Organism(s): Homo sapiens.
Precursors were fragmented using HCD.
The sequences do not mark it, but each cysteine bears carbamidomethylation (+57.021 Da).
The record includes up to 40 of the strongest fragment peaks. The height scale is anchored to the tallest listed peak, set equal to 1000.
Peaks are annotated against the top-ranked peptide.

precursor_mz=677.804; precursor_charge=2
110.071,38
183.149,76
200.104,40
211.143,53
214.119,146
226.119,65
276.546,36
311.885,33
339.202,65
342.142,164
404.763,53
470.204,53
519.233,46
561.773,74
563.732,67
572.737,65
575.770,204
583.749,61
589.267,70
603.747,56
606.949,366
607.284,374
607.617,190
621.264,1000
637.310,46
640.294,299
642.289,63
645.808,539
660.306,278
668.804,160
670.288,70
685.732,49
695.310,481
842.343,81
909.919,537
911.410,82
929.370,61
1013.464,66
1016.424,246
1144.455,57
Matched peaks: y3 at 342.142 | y4 at 470.204 | y6 at 695.310 | y7 at 842.343 | y8 at 929.370 | y9 at 1016.424 | y10 at 1144.455 | y10^2 at 572.737 | y11^2 at 621.264 | b2 at 211.143 | b3 at 339.202 | b6 at 660.306 | b9 at 1013.464 | b10^2 at 575.770 | b11^2 at 640.294 | y10-18^2 at 563.732 | y11-64^2 at 589.267 | b6-18 at 642.289 | a2 at 183.149 | precursor-64^2 at 645.808 | precursor-18^2 at 668.804 | internal PQ at 226.119 | imm(H) at 110.071
Ranked matches:
  LPQSSM(+15.99)PQQHEG, 99%
Modified residues: oxidation on M6; Elemental formula: C55H87N17O21S; Explained intensity: 65%; Protein match: Rabenosyn-5 (RBSN, Q9H1K0); Position in protein: 611-622; Protein's organism: Homo sapiens; Neutral mass: 1353.593 Da